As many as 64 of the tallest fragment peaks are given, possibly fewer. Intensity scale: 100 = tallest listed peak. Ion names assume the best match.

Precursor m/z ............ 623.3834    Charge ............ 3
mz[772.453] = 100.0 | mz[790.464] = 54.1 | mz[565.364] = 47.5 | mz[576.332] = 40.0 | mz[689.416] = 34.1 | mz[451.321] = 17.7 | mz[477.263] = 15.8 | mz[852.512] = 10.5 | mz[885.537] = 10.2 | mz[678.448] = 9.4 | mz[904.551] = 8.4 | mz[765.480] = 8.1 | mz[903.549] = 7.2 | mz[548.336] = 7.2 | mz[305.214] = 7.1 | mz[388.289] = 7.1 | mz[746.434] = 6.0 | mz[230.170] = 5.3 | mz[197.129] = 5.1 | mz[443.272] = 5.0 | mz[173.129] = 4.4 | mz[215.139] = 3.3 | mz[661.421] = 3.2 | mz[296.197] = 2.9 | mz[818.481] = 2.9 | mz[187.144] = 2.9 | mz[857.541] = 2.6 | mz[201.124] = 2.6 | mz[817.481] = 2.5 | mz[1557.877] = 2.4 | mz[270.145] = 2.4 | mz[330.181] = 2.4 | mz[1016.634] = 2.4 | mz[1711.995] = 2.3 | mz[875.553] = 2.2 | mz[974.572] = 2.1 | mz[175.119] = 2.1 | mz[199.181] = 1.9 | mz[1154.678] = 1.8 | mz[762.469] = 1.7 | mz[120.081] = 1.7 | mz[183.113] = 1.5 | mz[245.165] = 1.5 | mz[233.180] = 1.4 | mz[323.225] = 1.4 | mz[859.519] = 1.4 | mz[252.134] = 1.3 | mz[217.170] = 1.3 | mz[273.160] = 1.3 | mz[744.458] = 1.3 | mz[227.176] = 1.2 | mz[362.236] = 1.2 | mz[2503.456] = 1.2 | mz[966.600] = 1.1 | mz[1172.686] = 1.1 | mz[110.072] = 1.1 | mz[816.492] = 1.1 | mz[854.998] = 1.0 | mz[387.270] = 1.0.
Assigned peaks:
  451.321 y1
  565.364 y2
  678.448 y3
  765.480 y4
  852.512 y5
  362.236 b1
  477.263 b2
  576.332 b3
  689.416 b4
  790.464 b5
  903.549 b6
  1016.634 b7
  661.421 y3-17
  772.453 b5-18
  885.537 b6-18
  1172.686 b9-18
  548.336 a3
  762.469 a5
  875.553 a6
  173.129 internal LS-28
  183.113 internal LS-18
  187.144 internal LT-28
  197.129 internal LT-18
  199.181 internal LL-28
  201.124 internal LS
  215.139 internal LT
  227.176 internal LL
  305.214 intact tag
Peptide call: (+304.21)-GDVLTLLSSINK(+304.21) (confidence 0.99)
Mass error: +0.4 ppm | Bond coverage: 11 of 11 | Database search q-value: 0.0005 | Protein match: Spectrin alpha chain, erythrocytic 1 (SPTA1, P02549) | Stretches of unproven order: none

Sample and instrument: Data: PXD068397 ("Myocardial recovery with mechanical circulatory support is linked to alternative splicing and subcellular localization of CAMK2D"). The biological source of the sample is Homo sapiens. Protease: trypsin. The experiment used Q Exactive HF-X as its mass spectrometer. Note that fragments of known charge are reported as if singly charged.